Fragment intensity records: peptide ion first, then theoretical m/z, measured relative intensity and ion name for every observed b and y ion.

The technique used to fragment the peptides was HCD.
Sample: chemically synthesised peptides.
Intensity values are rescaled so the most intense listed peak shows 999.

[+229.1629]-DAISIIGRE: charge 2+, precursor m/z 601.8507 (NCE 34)
148.060:160 "y1";
304.162:80 "y2";
345.197:969 "b1";
361.183:200 "y3";
416.234:490 "b2";
474.267:140 "y4";
528.324:999 "b8^2";
529.318:430 "b3";
587.351:130 "y5";
616.350:739 "b4";
674.383:240 "y6";
729.434:609 "b5";
787.467:130 "y7";
842.518:210 "b6";
858.504:470 "y8";
899.540:90 "b7"

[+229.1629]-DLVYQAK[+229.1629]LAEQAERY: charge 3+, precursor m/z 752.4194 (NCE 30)
338.182:714 "y2";
345.197:999 "b1";
458.281:571 "b2";
557.350:714 "b3";
638.887:999 "b7^2";
666.321:428 "y5";
668.875:285 "y9^2";
695.429:714 "b8^2";
704.393:285 "y10^2";
720.413:285 "b4";
730.948:714 "b9^2";
768.423:285 "y11^2";
795.469:856 "b10^2";
848.472:143 "b5";
849.954:428 "y12^2";
859.498:285 "b11^2";
866.400:285 "y7";
895.017:285 "b12^2";
899.488:143 "y13^2";
956.031:428 "y14^2";
959.538:428 "b13^2";
979.484:143 "y8"

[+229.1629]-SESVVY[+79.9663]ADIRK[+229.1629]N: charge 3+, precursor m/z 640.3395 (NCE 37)
317.202:20 "b1";
323.714:10 "y3^2";
380.256:999 "y4^2";
437.769:20 "y5^2";
446.245:50 "b2";
473.288:20 "y6^2";
490.319:50 "y2";
533.277:60 "b3";
632.345:110 "b4";
715.350:10 "b10^2";
731.414:100 "b5";
737.387:20 "y10^2";
759.504:10 "y4";
974.443:30 "b6";
1045.480:20 "b7";
1160.507:180 "b8"

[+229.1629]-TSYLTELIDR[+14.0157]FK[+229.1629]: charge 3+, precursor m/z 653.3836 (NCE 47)
331.218:529 "b1";
347.234:579 "y3^2";
376.276:859 "y1";
418.250:809 "b2";
517.832:70 "y6^2";
523.344:809 "y2";
581.313:999 "b3";
632.877:50 "y8^2";
693.461:150 "y3";
694.397:460 "b4";
718.403:20 "b10^2";
795.445:320 "b5";
808.488:30 "y4";
921.572:30 "y5";
924.488:350 "b6";
1034.656:30 "y6";
1037.572:80 "b7";
1163.699:40 "y7";
1264.746:80 "y8";
1377.830:30 "y9"

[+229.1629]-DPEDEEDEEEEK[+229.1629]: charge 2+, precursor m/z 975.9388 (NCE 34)
345.197:999 "b1";
376.276:250 "y1";
442.250:20 "b2";
505.318:160 "y2";
571.292:90 "b3";
634.361:140 "y3";
686.319:380 "b4";
763.404:100 "y4";
803.844:40 "y11^2";
815.362:50 "b5";
892.446:190 "y5";
944.405:60 "b6";
1007.473:70 "y6";
1059.432:160 "b7";
1136.516:40 "y7";
1188.474:50 "b8";
1265.558:140 "y8";
1317.517:50 "b9";
1380.585:50 "y9";
1446.559:40 "b10";
1575.602:20 "b11";
1606.681:160 "y11"

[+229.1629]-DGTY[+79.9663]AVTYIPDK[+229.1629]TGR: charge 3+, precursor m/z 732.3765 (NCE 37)
175.119:190 "y1";
232.140:60 "y2";
333.188:50 "y3";
345.197:529 "b1";
345.727:709 "y4^2";
402.219:60 "b2";
403.240:20 "y5^2";
451.766:729 "y6^2";
503.266:100 "b3";
508.309:210 "y7^2";
589.840:130 "y8^2";
640.364:200 "y9^2";
689.898:50 "y10^2";
725.417:30 "y11^2";
746.296:170 "b4";
805.473:40 "y5";
817.333:400 "b5";
846.932:10 "y12^2";
902.526:999 "y6";
916.401:230 "b6";
925.966:150 "y14^2";
1011.005:100 "b14^2";
1015.610:130 "y7";
1017.449:120 "b7";
1178.673:100 "y8";
1180.512:50 "b8";
1279.721:100 "y9";
1293.597:80 "b9";
1378.789:30 "y10";
1449.826:20 "y11";
1505.676:30 "b11"

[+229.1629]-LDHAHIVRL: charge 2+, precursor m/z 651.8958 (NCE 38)
288.203:88 "y2";
343.254:176 "b1";
387.271:88 "y3";
402.222:735 "b5^2";
458.281:999 "b2";
458.764:264 "b6^2";
500.355:59 "y4";
508.298:147 "b7^2";
586.349:206 "b8^2";
637.414:147 "y5";
666.377:353 "b4";
708.452:118 "y6";
803.436:206 "b5";
845.510:911 "y7";
916.520:59 "b6";
960.537:206 "y8";
1015.589:59 "b7"

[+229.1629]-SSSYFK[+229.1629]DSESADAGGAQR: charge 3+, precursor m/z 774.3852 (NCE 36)
175.119:380 "y1";
317.202:50 "b1";
491.266:90 "b3";
559.295:999 "y6";
579.832:160 "b6^2";
637.345:629 "b7^2";
654.330:90 "b4";
674.322:60 "y7";
745.382:300 "b9^2";
788.898:190 "b10^2";
824.417:80 "b11^2";
832.391:170 "y9";
834.413:80 "y14^2";
881.930:959 "b12^2";
945.960:70 "b14^2";
974.470:220 "b15^2";
1002.977:70 "y17^2";
1009.989:60 "b16^2";
1048.465:390 "y11";
1074.018:240 "b17^2";
1163.492:70 "y12"

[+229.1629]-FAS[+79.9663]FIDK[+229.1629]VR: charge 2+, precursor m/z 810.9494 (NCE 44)
175.119:789 "y1";
274.187:130 "y2";
377.239:999 "b1";
448.276:430 "b2";
631.445:969 "y3";
746.472:100 "y4";
859.556:50 "y5";
1006.625:70 "y6"

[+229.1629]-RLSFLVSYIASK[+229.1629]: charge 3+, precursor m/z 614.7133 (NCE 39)
367.232:80 "b4^2";
376.276:420 "y1";
386.271:20 "b1";
423.774:280 "b5^2";
463.308:539 "y2";
473.308:260 "b6^2";
499.355:20 "b2";
516.824:539 "b7^2";
534.345:999 "y3";
598.355:270 "b8^2";
647.429:300 "y4";
654.898:80 "b9^2";
690.416:50 "b10^2";
733.456:40 "b4";
810.492:70 "y5";
846.540:90 "b5";
897.524:100 "y6";
945.608:40 "b6";
996.593:10 "y7";
1032.640:90 "b7";
1195.704:60 "b8"

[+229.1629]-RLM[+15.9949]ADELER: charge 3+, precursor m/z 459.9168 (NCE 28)
175.119:999 "y1";
193.639:80 "b1^2";
209.126:10 "y3^2";
250.181:20 "b2^2";
304.162:110 "y2";
323.699:40 "b3^2";
331.161:20 "y5^2";
359.218:20 "b4^2";
416.731:460 "b5^2";
417.246:539 "y3";
481.252:390 "b6^2";
537.794:220 "b7^2";
546.288:360 "y4";
602.316:390 "b8^2";
661.315:150 "y5";
732.352:100 "y6"

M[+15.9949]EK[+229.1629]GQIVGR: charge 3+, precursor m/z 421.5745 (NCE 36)
175.119:999 "y1";
232.140:460 "y2";
277.085:100 "b2";
317.675:210 "b3^2";
331.209:959 "y3";
346.186:40 "b4^2";
444.293:919 "y4";
493.819:689 "y7^2";
558.340:160 "y8^2";
572.352:220 "y5";
629.373:619 "y6";
634.343:40 "b3"

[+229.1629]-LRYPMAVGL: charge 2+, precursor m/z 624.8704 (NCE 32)
132.102:130 "y1";
189.123:460 "y2";
288.192:130 "y3";
343.254:50 "b1";
359.229:30 "y4";
380.239:40 "b4^2";
445.760:240 "b5^2";
481.278:869 "b6^2";
499.355:100 "b2";
530.812:999 "b7^2";
559.323:569 "b8^2";
587.322:70 "y6";
662.419:60 "b3";
750.385:20 "y7";
890.512:70 "b5";
906.487:40 "y8";
961.549:290 "b6";
1060.617:100 "b7";
1117.639:50 "b8"

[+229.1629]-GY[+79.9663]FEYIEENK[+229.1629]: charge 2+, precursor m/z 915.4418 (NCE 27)
287.192:210 "b1";
376.276:849 "y1";
490.319:999 "y2";
530.221:300 "b2";
619.361:769 "y3";
677.290:240 "b3";
748.404:689 "y4";
806.332:669 "b4";
861.488:420 "y5";
969.396:509 "b5";
1024.551:430 "y6";
1082.480:519 "b6";
1153.594:140 "y7";
1211.522:340 "b7";
1300.662:150 "y8";
1340.565:260 "b8";
1454.608:140 "b9"